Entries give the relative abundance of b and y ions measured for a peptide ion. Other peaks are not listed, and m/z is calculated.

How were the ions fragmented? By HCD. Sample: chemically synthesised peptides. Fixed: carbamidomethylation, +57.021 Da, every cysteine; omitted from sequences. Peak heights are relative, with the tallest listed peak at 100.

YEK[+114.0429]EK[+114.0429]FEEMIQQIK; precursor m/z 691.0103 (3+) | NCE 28
147.113 = 36 (y1), 260.197 = 14 (y2), 293.113 = 53 (b2), 380.723 = 8 (y6 2+), 388.255 = 16 (y3), 453.719 = 15 (b5 2+),
509.766 = 5 (y8 2+), 516.314 = 47 (y4), 527.254 = 15 (b6 2+), 535.251 = 23 (b3), 583.300 = 8 (y9 2+), 591.775 = 25 (b7 2+),
629.398 = 83 (y5), 656.296 = 35 (b8 2+), 664.294 = 15 (b4), 704.369 = 20 (y10 2+), 721.816 = 27 (b9 2+), 760.439 = 80 (y6),
768.890 = 13 (y11 2+), 778.359 = 19 (b10 2+), 842.388 = 8 (b11 2+), 889.481 = 100 (y7), 889.959 = 81 (y12 2+), 906.432 = 34 (b5),
954.480 = 25 (y13 2+), 962.959 = 8 (b13 2+), 1018.524 = 61 (y8), 1053.500 = 17 (b6), 1165.592 = 35 (y9), 1182.543 = 9 (b7),
1311.585 = 8 (b8)

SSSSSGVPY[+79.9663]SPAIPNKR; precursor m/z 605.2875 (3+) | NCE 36
175.071 = 15 (b2), 175.119 = 10 (y1), 257.658 = 5 (y4 2+), 262.103 = 1 (b3), 303.214 = 2 (y2), 314.200 = 1 (y5 2+),
398.245 = 4 (y7 2+), 417.257 = 2 (y3), 441.761 = 2 (y8 2+), 514.310 = 77 (y4), 563.276 = 2 (y9 2+), 592.257 = 1 (b7),
611.803 = 100 (y10 2+), 627.394 = 14 (y5), 661.337 = 2 (y11 2+), 698.431 = 7 (y6), 795.484 = 30 (y7), 882.516 = 24 (y8),
1125.545 = 6 (y9), 1222.598 = 18 (y10)

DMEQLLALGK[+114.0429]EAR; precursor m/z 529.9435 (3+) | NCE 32
175.119 = 7 (y1), 246.156 = 10 (y2), 247.075 = 21 (b2), 309.172 = 9 (y4 2+), 337.683 = 11 (y5 2+), 375.199 = 13 (y3),
376.117 = 8 (b3), 394.225 = 18 (y6 2+), 429.743 = 13 (y7 2+), 486.285 = 8 (y8 2+), 504.176 = 9 (b4), 542.827 = 5 (y9 2+),
606.857 = 2 (y10 2+), 617.260 = 6 (b5), 671.378 = 5 (y11 2+), 674.358 = 100 (y5), 730.344 = 3 (b6), 787.442 = 52 (y6),
801.381 = 4 (b7), 858.479 = 69 (y7), 971.563 = 36 (y8), 1084.647 = 13 (y9)

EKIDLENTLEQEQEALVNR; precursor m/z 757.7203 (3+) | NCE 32
175.119 = 18 (y1), 258.145 = 7 (b2), 289.162 = 46 (y2), 388.230 = 63 (y3), 415.230 = 2 (y7 2+), 421.716 = 1 (b7 2+),
472.240 = 10 (b8 2+), 486.256 = 10 (b4), 501.314 = 55 (y4), 528.782 = 1 (b9 2+), 543.781 = 2 (y9 2+), 572.352 = 100 (y5),
593.304 = 3 (b10 2+), 599.340 = 10 (b5), 657.333 = 2 (b11 2+), 701.394 = 81 (y6), 721.854 = 3 (b12 2+), 728.383 = 12 (b6),
785.883 = 1 (b13 2+), 829.453 = 72 (y7), 842.425 = 13 (b7), 850.405 = 2 (b14 2+), 942.465 = 4 (b16 2+), 943.473 = 22 (b8),
958.495 = 44 (y8), 1056.557 = 13 (b9), 1086.554 = 27 (y9), 1185.600 = 14 (b10), 1215.596 = 26 (y10), 1313.658 = 6 (b11),
1328.680 = 3 (y11), 1442.701 = 4 (b12)

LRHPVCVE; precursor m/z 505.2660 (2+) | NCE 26
148.060 = 12 (y1), 247.129 = 22 (y2), 270.192 = 10 (b2), 302.190 = 10 (b5 2+), 382.205 = 100 (b6 2+), 407.159 = 32 (y3),
407.251 = 30 (b3), 431.739 = 62 (b7 2+), 603.281 = 15 (y5), 603.373 = 58 (b5), 740.340 = 10 (y6), 763.403 = 27 (b6),
862.472 = 12 (b7)

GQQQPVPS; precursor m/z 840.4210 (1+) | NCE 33
186.087 = 24 (b2), 203.103 = 100 (y2), 314.146 = 35 (b3), 399.224 = 18 (y4), 442.204 = 24 (b4), 527.282 = 18 (y5),
539.257 = 12 (b5), 638.326 = 27 (b6)

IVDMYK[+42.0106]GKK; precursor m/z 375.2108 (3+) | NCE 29
147.113 = 20 (y1), 213.160 = 13 (b2), 275.208 = 7 (y2), 328.187 = 7 (b3), 332.229 = 33 (y3), 333.203 = 10 (y5 2+),
398.723 = 39 (y6 2+), 456.236 = 45 (y7 2+), 502.335 = 52 (y4), 505.771 = 22 (y8 2+), 665.398 = 100 (y5), 796.439 = 42 (y6),
911.466 = 54 (y7)